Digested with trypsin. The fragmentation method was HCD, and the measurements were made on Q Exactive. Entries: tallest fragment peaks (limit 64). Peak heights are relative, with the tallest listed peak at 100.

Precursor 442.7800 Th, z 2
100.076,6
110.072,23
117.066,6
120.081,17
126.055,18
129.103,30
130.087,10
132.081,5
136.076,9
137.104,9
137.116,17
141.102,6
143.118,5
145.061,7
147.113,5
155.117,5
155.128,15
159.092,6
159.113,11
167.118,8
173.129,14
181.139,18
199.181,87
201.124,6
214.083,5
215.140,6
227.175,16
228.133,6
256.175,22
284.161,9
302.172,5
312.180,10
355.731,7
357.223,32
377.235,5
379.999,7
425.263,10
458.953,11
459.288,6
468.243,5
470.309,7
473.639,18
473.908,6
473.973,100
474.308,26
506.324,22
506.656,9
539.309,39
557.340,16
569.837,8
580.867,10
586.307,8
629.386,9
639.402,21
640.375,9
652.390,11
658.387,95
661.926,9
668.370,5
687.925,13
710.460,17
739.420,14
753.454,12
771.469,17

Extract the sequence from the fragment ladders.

The precursor is at m/z 442.7800, its charge is 2+, and its neutral mass is 883.545 Da.

y ions, from the C-terminus, starting at water plus a proton (19.018):
y1 155.128: +136.110 = K(+8.01)
y2 256.175: +101.047 = T
y3 357.223: +101.048 = T
y4 470.309: +113.086 = L/I
y5 557.340: +87.031 = S
y6 658.387: +101.047 = T
y7 771.469: +113.082 = L/I
Interval from the last y ion to the full peptide (MH+): 113.08 = L/I

b series (read from the N-terminus; start 1.007, a proton):
b2 227.175: +226.168 = maybe L/I + L/I
b? 629.386: +402.211 = residues left unassigned
MH+ minus water minus the last b ion: 237.16 = residues left unassigned

The matched peptide reads LLTSITTK(+8) and has a calculated mass of 883.547 Da. Note that the steps do not separate L from I.

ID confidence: 99%
Peak annotations:
155.128 y(1)
256.175 y(2)
357.223 y(3)
470.309 y(4)
557.340 y(5)
658.387 y(6)
771.469 y(7)
227.175 b(2)
629.386 b(6)
137.116 y(1)-H2O
640.375 y(6)-H2O
753.454 y(7)-H2O
377.235 y(7)-H2O(2+)
199.181 a(2)
284.161 LTS-H2O internal
302.172 LTS internal